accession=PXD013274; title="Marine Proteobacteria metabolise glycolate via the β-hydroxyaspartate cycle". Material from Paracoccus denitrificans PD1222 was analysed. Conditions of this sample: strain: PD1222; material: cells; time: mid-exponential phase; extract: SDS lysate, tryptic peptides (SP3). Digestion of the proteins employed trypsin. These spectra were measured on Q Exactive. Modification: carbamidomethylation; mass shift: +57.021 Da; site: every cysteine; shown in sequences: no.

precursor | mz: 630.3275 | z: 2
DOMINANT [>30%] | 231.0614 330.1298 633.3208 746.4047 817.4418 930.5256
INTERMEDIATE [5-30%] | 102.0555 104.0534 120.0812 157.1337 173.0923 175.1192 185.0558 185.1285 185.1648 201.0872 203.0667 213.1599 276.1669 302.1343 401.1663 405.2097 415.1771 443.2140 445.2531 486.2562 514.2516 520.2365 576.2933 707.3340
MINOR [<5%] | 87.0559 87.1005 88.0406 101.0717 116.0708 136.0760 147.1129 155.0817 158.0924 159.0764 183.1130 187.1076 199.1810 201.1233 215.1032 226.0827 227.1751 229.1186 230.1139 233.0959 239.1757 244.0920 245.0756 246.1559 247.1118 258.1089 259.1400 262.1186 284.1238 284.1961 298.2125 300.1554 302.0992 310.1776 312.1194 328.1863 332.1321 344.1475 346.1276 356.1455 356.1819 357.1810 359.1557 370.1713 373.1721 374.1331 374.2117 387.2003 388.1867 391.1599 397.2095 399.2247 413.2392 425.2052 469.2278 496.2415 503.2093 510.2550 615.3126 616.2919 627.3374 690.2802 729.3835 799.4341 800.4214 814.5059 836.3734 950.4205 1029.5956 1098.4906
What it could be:
1. DDVLAILDETR | 99%
Mods: none | Calculated monoisotopic mass: 1258.6405 Da | Share of listed intensity explained: 80% | Cleavages seen: 9 of 10 | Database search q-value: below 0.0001 | Protein: Lipopolysaccharide assembly protein A domain-containing protein (Pden_3788, A1B8L0) | Neutral mass: 1258.640 Da | Order not shown by the fragments: none
Peak identities: a(1) (88.0406), Imm-E (102.0555), internal LA-CO (157.1337), y(1)-NH3 (158.0924), y(1) (175.1192), internal LA (185.1285), internal VL-CO (185.1648), internal DV-CO (187.1076), internal IL-CO (199.1810), internal LD-CO (201.1233), a(2) (203.0667), internal VL (213.1599), internal DV (215.1032), internal IL (227.1751), internal LD (229.1186), b(2) (231.0614), internal DE (245.0756), y(2)-NH3 (259.1400), y(2) (276.1669), internal VLA (284.1961), internal LAI (298.2125), a(3) (302.1343), b(3)-H2O (312.1194), internal DVL (328.1863), b(3) (330.1298), internal DET (346.1276), y(3)-H2O (387.2003), y(3)-NH3 (388.1867), internal DVLA (399.2247), y(3) (405.2097), internal AILD (413.2392), b(4)-H2O (425.2052), b(4) (443.2140), a(5) (486.2562), b(5)-H2O (496.2415), y(4)-NH3 (503.2093), b(5) (514.2516), y(4) (520.2365), y(5)-H2O (615.3126), y(5)-NH3 (616.2919), b(6) (627.3374), y(5) (633.3208), y(6)-NH3 (729.3835), y(6) (746.4047), y(7)-H2O (799.4341), y(7)-NH3 (800.4214), y(7) (817.4418), y(8) (930.5256), y(9) (1029.5956)
Probable co-eluting peptide: AEMTQEVFNEMMAQAR [z=3] - b(2) (201.0872), y(2) (246.1559), y(4) (445.2531), y(5) (576.2933), b(6) (690.2802), y(6) (707.3340), y(7) (836.3734), y(8) (950.4205)